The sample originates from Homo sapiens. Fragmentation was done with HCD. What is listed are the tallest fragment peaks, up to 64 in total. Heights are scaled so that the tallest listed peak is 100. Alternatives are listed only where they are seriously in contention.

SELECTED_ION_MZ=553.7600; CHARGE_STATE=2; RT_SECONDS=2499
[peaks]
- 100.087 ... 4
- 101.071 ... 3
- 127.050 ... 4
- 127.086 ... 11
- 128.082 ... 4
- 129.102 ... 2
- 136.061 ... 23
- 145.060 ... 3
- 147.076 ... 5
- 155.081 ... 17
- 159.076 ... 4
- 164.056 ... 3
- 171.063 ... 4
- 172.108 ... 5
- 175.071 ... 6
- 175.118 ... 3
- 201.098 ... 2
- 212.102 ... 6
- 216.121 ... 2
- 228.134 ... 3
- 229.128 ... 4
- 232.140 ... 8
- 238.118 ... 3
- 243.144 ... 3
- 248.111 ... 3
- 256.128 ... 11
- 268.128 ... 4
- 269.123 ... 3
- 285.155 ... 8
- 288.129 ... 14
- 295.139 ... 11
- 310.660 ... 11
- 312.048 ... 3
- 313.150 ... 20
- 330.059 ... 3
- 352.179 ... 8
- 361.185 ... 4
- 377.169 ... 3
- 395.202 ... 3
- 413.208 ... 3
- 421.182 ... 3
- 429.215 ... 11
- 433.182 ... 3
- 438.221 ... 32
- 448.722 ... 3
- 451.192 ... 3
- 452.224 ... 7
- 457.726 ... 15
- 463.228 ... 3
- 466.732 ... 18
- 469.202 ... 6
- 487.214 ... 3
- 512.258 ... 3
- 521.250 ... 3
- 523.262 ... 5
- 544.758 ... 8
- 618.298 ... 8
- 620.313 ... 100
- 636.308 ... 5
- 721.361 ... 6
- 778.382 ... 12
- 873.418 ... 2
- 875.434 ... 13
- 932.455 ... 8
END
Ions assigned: int(GP-CO) 127.086 | int(GP) 155.081 | int(GT) 159.076 | y1 175.118 | int(GPG) 212.102 | y2 232.140 | int(PGT-H2O) 238.118 | int(PGT) 256.128 | y6++ 310.660 | int(GPGT) 313.150 | y7-H2O++ 352.179 | y7++ 361.185 | y3 395.202 | y9-H2O++ 429.215 | y9++ 438.221 | y4 452.224 | y10-H2O++ 457.726 | y10++ 466.732 | y5 523.262 | y6 620.313 | y7 721.361 | y8 778.382 | y9 875.434 | y10 932.455
Top hit: (+43.01)-MGPGTPAGYGR [highly likely]
Modifications: carbamylation on the N-terminus | Theoretical neutral mass: 1105.4975 Da | Precursor error: +7.2 ppm | Bonds covered: 10 of 10 | Species: Homo sapiens | Measured neutral mass: 1105.505 Da | Order not fixed by the main ion series: none